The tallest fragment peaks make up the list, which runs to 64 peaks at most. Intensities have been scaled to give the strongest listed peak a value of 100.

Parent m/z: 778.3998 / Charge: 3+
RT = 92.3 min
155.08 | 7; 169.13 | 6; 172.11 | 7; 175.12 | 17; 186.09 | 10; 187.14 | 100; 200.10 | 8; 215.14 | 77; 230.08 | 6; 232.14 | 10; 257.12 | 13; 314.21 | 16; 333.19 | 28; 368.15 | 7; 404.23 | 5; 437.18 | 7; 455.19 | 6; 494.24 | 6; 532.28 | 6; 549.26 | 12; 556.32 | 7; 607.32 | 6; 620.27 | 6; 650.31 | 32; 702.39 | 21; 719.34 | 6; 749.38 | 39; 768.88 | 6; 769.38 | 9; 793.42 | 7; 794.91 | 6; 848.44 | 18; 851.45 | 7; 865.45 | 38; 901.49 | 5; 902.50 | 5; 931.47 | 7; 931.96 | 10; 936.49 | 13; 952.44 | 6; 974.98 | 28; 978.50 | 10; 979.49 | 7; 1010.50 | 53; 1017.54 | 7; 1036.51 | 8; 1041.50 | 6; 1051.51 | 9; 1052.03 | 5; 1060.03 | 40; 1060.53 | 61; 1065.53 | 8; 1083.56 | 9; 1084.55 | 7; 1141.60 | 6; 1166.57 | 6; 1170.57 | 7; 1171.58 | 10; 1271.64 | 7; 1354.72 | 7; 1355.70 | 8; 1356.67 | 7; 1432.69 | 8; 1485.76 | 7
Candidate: TLVASC[Carbamidomethyl]IRPVAEGMVVTTDSAR
Estimated confidence: confident, 99%
PTMs: carbamidomethylation on C6
Formula: C97H169N29O33S2
Calculated monoisotopic mass: 2332.1879 Da
Explained intensity: 62%
Bond coverage: 15 of 21
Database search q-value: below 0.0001
Source protein: Formate dehydrogenase, alpha subunit (SPO0834, Q5LV68)
Taxon: Ruegeria pomeroyi
Precursor neutral mass: 2332.178 Da
Residues whose order the peaks leave open: T1-L2, P9-E12, T18-D19, S20-A21
Peak annotations:
y1 175.12
y3 333.19
y5 549.26
y6 650.31
y7 749.38
y8 848.44
y9 979.49
y10 1036.51
y15 2+ 794.91
y16 2+ 851.45
y17 2+ 931.47
y18 2+ 974.98
y19 2+ 1010.50
y20 2+ 1060.03
b2 215.14
b3 314.21
b8 901.49
b13 1354.72
b14 1485.76
a2 187.14
y17 2+ isotope 931.96
y20 2+ isotope 1060.53
Probable second peptide in the scan: AMGVGDGHQVVVYDSLGLQSAAR/3 at m/z 777.39, with y4 404.23, y5 532.28, y7 702.39, y9 902.50, y10 1017.54

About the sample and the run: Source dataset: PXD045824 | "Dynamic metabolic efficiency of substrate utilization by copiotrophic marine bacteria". The study covers Alteromonas macleodii and Ruegeria pomeroyi DSS-3. Sample details: strain: DSS-3; material: cells; medium: acetate. Digestion was done with trypsin. MS used: Orbitrap Fusion.